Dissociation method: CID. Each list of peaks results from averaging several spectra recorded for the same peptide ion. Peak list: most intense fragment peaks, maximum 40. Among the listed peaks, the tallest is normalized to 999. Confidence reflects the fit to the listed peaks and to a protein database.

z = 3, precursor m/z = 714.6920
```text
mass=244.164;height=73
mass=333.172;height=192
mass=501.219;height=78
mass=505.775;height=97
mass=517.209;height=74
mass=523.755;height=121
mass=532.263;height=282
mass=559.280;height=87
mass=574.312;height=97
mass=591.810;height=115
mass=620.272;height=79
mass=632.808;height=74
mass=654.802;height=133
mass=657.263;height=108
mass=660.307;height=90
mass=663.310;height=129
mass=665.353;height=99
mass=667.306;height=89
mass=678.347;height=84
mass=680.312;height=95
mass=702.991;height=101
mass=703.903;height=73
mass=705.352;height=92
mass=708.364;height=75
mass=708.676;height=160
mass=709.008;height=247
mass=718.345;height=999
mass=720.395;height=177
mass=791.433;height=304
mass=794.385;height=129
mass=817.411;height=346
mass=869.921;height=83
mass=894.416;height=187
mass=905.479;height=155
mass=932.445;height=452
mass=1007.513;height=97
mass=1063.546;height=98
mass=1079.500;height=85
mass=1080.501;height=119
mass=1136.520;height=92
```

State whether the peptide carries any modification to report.
None.

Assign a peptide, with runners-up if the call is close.
IAHEGVLANTGFDVWGAAADK (99%)

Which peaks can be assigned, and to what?
333.172 y(3); 523.755 b(11)-NH3++; 532.263 y(6); 654.802 b(13)-NH3++; 663.310 b(13)++; 667.306 y(13)-H2O++; 708.676 prec-H2O+++; 709.008 prec-NH3+++; 718.345 y(7); 720.395 b(7); 791.433 b(8); 817.411 y(8); 869.921 b(17)++; 905.479 b(9); 932.445 y(9); 1063.546 b(11); 1079.500 y(10); 1136.520 y(11)

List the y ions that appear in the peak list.
y3, y6, y7, y8, y9, y10 and y11.